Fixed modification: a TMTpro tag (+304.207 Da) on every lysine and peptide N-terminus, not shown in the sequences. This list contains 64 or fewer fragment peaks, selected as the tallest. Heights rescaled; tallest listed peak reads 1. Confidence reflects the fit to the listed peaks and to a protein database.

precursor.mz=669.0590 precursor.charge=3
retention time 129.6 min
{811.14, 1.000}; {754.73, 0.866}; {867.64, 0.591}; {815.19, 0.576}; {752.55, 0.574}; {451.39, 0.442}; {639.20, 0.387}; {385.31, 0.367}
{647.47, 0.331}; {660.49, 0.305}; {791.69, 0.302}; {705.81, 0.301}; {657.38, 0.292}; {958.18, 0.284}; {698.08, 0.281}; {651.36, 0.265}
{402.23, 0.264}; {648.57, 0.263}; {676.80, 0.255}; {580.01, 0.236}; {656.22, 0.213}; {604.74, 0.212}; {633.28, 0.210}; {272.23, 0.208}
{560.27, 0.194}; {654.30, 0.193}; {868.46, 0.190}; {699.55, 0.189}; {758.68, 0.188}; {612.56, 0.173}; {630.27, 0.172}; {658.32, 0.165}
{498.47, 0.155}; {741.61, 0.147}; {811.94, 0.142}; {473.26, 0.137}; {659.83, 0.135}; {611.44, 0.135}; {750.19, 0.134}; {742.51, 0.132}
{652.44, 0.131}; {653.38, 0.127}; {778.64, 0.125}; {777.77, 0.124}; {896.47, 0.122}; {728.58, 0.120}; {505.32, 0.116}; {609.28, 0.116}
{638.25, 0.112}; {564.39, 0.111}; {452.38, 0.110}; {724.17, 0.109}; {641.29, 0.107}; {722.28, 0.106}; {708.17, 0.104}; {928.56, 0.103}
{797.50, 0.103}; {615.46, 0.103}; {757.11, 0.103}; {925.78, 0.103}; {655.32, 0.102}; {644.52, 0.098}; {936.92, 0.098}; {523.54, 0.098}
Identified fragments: y2 +PR 272.23; y3 +L 385.31; y4 +L 498.47; y5 +I 611.44; y7 +EG 797.50; b5 896.47; b10²⁺ 698.08; b11²⁺ +I 754.73; b12²⁺ +L 811.14; b13²⁺ +L 867.64; b9-H2O²⁺ 660.49; a2 or b6²⁺ 505.32
Assignment: EVYSILQAEGILLPR
Probability: 0.90
Other candidates: none found
Modifications: only the fixed ones
Theoretical neutral mass: 2004.1580 Da
Matched intensity: 30%
Protein match: Inositol hexakisphosphate and diphosphoinositol-pentakisphosphate kinase 2 (PPIP5K2, O43314)
Location: 136-150
Neutral mass: 2004.155 Da
Order not fixed by the main ion series: E1-I5, L6-A8, E9-G10, P14-R15

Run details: The sample was obtained from Homo sapiens. HEK293T cells were subjected to Torin1 treatment or withdrawal of single amino acids, and newly synthesized proteins were labelled with azidohomoalanine, enriched on streptavidin and quantified by TMTpro 16plex. Sample conditions: strain: HEK293T; material: cultured cells; extract: AHA-labelled newly synthesized proteins, streptavidin enrichment. Protein cleavage by trypsin. Spectra were recorded on Orbitrap Fusion Lumos using CID fragmentation. Expect fragment mass errors of up to 0.5 m/z.